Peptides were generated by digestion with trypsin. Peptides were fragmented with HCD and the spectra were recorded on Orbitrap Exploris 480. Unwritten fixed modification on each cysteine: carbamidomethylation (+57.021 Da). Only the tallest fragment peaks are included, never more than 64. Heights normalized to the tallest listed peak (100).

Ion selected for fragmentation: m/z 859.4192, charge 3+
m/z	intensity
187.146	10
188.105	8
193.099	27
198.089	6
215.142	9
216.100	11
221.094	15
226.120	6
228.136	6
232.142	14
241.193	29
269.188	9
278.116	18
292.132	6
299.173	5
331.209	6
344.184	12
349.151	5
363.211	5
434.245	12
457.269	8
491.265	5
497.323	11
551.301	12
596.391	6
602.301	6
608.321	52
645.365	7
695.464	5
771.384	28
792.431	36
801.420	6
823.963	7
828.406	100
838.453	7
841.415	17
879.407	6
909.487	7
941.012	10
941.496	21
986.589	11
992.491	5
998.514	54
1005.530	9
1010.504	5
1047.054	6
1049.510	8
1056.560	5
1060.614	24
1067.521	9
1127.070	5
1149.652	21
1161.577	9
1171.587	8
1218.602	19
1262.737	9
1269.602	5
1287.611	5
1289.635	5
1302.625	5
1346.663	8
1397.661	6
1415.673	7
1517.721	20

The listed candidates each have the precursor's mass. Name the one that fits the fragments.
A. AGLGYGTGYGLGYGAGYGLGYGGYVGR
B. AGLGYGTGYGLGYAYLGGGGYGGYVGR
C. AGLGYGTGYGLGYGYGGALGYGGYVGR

Choice A, AGLGYGTGYGLGYGAGYGLGYGGYVGR. Per candidate, the matched b and y ions number 17 for A, 10 for B and 13 for C.

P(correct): 99%
Labelled peaks:
193.099 → int GY-CO
198.089 → int GTG-H2O
216.100 → int GTG
221.094 → int GY
228.136 → int GLG
232.142 → y2
278.116 → int GYG
292.132 → int YGA
299.173 → b4
331.209 → y3
349.151 → int GYGA
551.301 → y5
602.301 → b7-H2O
608.321 → y6
771.384 → y7
828.406 → y8
879.407 → b10-H2O
941.496 → y9
992.491 → b11-H2O
998.514 → y10
1010.504 → b11
1049.510 → b12-H2O
1067.521 → b12
1161.577 → y11
1218.602 → y12
1269.602 → b14-H2O
1287.611 → b14
1289.635 → y13
1346.663 → y14
1397.661 → b16-H2O
1415.673 → b16